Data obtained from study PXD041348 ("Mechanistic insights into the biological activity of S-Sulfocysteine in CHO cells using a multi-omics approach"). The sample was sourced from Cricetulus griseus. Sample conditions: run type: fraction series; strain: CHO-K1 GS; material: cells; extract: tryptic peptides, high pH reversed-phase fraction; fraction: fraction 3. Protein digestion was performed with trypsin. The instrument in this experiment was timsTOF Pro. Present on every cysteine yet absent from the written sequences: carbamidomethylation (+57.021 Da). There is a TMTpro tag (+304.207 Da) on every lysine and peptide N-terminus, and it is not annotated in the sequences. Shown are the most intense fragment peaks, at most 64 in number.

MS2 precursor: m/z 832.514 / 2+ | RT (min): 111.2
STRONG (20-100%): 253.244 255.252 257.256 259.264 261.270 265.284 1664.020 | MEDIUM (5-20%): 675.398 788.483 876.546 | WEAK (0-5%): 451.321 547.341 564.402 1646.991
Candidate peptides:
- LEQLPSQLK, high, 90%
Modifications: only the fixed ones
Monoisotopic mass: 1663.0166 Da
Bond coverage: 5 of 8
Precursor neutral mass: 1663.013 Da
Matched peaks:
mz,ion
1664.020,precursor
876.546,y5
788.483,b4
675.398,b3
547.341,b2
451.321,y1
564.402,y2